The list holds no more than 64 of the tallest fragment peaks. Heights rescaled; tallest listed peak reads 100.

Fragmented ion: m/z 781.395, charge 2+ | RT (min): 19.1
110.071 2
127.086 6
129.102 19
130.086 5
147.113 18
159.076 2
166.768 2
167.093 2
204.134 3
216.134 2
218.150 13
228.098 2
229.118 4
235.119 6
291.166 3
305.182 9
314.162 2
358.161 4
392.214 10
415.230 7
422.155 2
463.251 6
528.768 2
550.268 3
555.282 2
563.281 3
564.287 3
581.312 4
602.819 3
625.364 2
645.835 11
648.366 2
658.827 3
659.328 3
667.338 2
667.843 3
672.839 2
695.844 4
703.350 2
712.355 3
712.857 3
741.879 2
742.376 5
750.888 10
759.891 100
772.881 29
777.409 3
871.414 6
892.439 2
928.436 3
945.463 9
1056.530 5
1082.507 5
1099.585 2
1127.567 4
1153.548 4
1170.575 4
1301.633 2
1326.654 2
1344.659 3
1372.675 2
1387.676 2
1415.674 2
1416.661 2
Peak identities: a1 at 129.102, y1-NH3 at 130.086, y1 at 147.113, y2 at 218.150, y3 at 305.182, int. DEL at 358.161, y4 at 392.214, y5 at 463.251, b9^2 at 550.268, y11^2 at 581.312, y12^2 at 645.835, y7 at 648.366, y13^2 at 703.350, parent-NH3^2 at 772.881, y8 at 777.409, y9 at 892.439, b9-NH3 at 1082.507, b10-NH3 at 1153.548, b10 at 1170.575, y13-H2O at 1387.676, b13 at 1415.674
Suggested sequence: [+43.0058]-LDELRDEGKASSAK (very high)
PTMs: carbamylation on the N-terminus
Molecular formula: C63H108N20O26
Organism: Homo sapiens
Precursor neutral mass: 1560.775 Da
Order not shown by the fragments: L4-R5, G8-K9

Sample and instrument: Sample: Homo sapiens. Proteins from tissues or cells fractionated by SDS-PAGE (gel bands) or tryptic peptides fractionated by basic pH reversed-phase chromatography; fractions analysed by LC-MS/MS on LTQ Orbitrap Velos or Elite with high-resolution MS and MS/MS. Sample details: clinical group: histologically normal; time: adult; material: liver; extract: SDS-PAGE gel protein fractionation; method: gel fractionation, LTQ Orbitrap Velos; fraction: 22. The sample was digested using trypsin. Which fragmentation method? HCD.